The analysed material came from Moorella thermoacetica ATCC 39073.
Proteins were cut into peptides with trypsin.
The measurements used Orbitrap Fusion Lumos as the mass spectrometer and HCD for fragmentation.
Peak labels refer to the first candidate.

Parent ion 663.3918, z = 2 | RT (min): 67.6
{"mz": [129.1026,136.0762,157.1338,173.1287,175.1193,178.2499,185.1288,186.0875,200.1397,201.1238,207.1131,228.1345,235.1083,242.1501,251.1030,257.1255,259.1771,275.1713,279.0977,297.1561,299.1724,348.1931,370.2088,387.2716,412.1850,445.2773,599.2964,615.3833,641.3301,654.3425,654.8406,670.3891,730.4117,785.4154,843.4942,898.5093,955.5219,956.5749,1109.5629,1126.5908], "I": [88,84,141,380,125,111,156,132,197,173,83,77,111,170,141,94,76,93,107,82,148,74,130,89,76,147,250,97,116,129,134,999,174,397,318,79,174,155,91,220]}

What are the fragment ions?
y8+ 843.4942 | y7+ 730.4117 | b3+ 242.1501 | b2+ 185.1288 | y9+ 956.5749 | internal GQI 299.1724 | y4+ 445.2773 | a2+ 157.1338 | b4+ 370.2088 | y6+ 615.3833 | internal AGQ 257.1255 | y3+ 275.1713 | y1-H2O+ 129.1026

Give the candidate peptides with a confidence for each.
* LAGQIIDAVK[Acetyl]AGK [probable]

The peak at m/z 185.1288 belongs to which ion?
m/z 185.1288 is b2+: the first 2 residues (LA), charge 1+.

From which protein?
Hydroxylamine reductase (hcp, Q2RM63), residues 261 to 273 (shared; other genes: 1).

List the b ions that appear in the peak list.
b2, b3 and b4.